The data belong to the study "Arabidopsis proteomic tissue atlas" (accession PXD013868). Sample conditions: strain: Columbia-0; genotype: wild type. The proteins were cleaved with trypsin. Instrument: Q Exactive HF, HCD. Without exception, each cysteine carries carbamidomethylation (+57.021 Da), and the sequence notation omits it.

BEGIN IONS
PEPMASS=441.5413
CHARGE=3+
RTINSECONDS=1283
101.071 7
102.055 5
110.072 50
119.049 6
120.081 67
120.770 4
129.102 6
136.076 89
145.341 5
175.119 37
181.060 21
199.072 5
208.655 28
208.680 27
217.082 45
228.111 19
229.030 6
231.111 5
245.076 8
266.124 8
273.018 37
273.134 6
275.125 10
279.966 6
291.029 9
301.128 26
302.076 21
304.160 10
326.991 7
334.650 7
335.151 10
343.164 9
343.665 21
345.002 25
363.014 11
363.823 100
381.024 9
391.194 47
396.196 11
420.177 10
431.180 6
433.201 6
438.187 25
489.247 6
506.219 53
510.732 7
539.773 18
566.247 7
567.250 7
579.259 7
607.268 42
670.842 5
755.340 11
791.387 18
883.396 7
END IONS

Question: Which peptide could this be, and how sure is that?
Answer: DETSVTEKEER
Confidence in the match: firm
Alternatives: none

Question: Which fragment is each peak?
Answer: 217.082: a2, 175.119: y1, 539.773: y9^2, 791.387: y6, 396.196: y6^2, 304.160: y2, 245.076: b2, 433.201: y3, 489.247: y8^2, 102.055: imm(E)
Probable co-eluting peptide: YHHQFTDSER/3 at m/z 440.53, with 301.128: b2, 391.194: y3, 438.187: b3, 506.219: y4, 566.247: b4, 607.268: y5